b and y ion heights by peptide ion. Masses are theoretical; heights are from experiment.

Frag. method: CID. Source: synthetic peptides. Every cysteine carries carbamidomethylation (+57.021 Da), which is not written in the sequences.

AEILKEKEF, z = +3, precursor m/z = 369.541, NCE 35
166.09 8 y1
201.09 19 b2
212.12 1 y3++
276.64 1 y4++
278.18 1 b5++
295.13 2 y2
314.17 7 b3
340.68 8 y5++
342.70 1 b6++
397.23 15 y6++
423.22 1 y3
427.26 2 b4
453.77 100 y7++
471.27 8 b8++
518.29 23 y8++
552.27 3 y4
555.35 1 b5
680.36 2 y5
793.45 1 y6
812.49 1 b7

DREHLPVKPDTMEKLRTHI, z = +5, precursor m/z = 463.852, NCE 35
132.10 1 y1
176.11 1 y4+++
180.08 1 b4+++
201.09 2 b3++
250.13 1 b6+++
269.16 2 y2
269.62 2 b4++
272.14 1 b2
283.15 1 b7+++
299.52 1 y7+++
325.85 4 b8+++
343.20 1 y8+++
358.20 2 b9+++
370.21 2 y3
374.69 5 b6++
384.25 15 y6++
401.18 4 b3
415.22 2 y10+++
430.23 2 b11+++
447.57 11 y11+++
448.77 9 y7++
488.27 4 b8++
490.27 10 y12+++
514.29 6 y8++
516.92 6 b13+++
523.29 2 y13+++
526.31 4 y4
536.80 2 b9++
538.24 100 b4
559.62 2 b14+++
564.81 28 y9++
593.34 19 y15+++
594.31 11 b10++
597.31 2 b15+++
622.33 4 y10++
639.39 8 y5
644.84 1 b11++
649.35 2 b16+++
651.32 15 b5
670.85 44 y11++
682.04 1 y17+++
683.03 2 b17+++
710.36 1 b12++
728.72 1 b18+++
734.90 31 y12++
748.37 1 b6
767.49 9 y6
774.88 1 b13++
784.43 7 y13++
832.96 1 y14++
838.92 1 b14++
847.44 1 b7
889.50 1 y15++
895.47 1 b15++
896.53 1 y7
973.52 1 b16++
975.54 1 b8
1027.57 1 y8
1072.59 1 b9
1100.60 1 y18++
1128.62 1 y9
1243.65 1 y10
1340.70 1 y11

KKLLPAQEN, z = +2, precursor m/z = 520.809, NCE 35
257.20 7 b2
262.10 7 y2
370.28 15 b3
390.16 14 y3
390.26 14 b7++
454.78 37 b8++
456.76 5 y8++
461.20 6 y4
483.37 100 b4
558.25 88 y5
580.42 5 b5
651.46 43 b6
671.34 32 y6
779.51 23 b7
784.42 4 y7
908.56 14 b8
912.51 7 y8

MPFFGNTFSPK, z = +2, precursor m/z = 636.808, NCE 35
229.10 2 b2
244.17 5 y2
290.16 1 y5++
331.20 6 y3
347.18 1 y6++
376.17 21 b3
449.23 1 y8++
478.27 3 y4
522.76 22 y9++
523.24 22 b4
571.29 100 y10++
579.31 3 y5
580.26 3 b5
693.36 4 y6
694.30 3 b6
750.38 55 y7
795.35 1 b7
897.45 43 y8
942.42 2 b8
1029.45 4 b9
1044.51 33 y9
1126.50 1 b10
1141.57 18 y10

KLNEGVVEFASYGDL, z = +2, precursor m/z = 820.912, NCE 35
242.19 1 b2
247.13 2 y2
304.15 7 y3
356.23 2 b3
435.24 1 b8++
467.21 23 y4
485.27 6 b4
542.29 4 b5
544.29 2 b10++
554.25 37 y5
587.81 2 b11++
625.28 32 y6
641.36 68 b6
669.34 9 b12++
697.85 10 b13++
740.43 79 b7
755.36 100 b14++
772.35 53 y7
869.47 67 b8
901.39 52 y8
1000.46 47 y9
1016.54 54 b9
1087.58 85 b10
1099.53 2 y10
1156.55 11 y11
1174.61 42 b11
1285.59 3 y12
1337.67 24 b12
1394.70 9 b13
1399.64 4 y13
1509.72 1 b14
1512.72 1 y14

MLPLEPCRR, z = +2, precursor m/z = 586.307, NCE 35
175.12 5 y1
245.13 4 b2
294.66 9 y4++
331.22 1 y2
342.18 3 b3
359.18 2 y5++
415.72 1 y6++
455.27 4 b4
464.25 100 y7++
491.25 1 y3
499.25 1 b8++
520.79 7 y8++
588.30 1 y4
681.36 1 b6
717.35 2 y5
830.43 1 y6
841.39 1 b7
927.48 8 y7
997.50 8 b8
1040.57 1 y8

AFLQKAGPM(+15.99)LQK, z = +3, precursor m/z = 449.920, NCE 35
147.11 1 y1
219.11 15 b2
268.15 1 y4++
275.17 1 y2
294.68 1 b5++
316.68 1 y5++
330.20 1 b6++
332.20 4 b3
345.19 1 y6++
358.71 1 b7++
380.70 2 y7++
388.26 1 y3
444.75 2 y8++
460.26 1 b4
480.75 1 b9++
508.78 11 y9++
535.29 1 y4
537.29 1 b10++
565.32 100 y10++
588.35 1 b5
601.32 1 b11++
632.34 1 y5
638.86 3 y11++
659.39 1 b6
689.37 1 y6
716.41 1 b7
760.40 1 y7
888.50 1 y8

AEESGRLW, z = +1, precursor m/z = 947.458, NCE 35
318.18 2 y2
330.13 2 b3
417.16 1 b4
474.18 4 b5
474.28 4 y3
531.30 5 y4
618.34 100 y5
630.28 83 b6
743.37 31 b7
747.38 97 y6
876.42 3 y7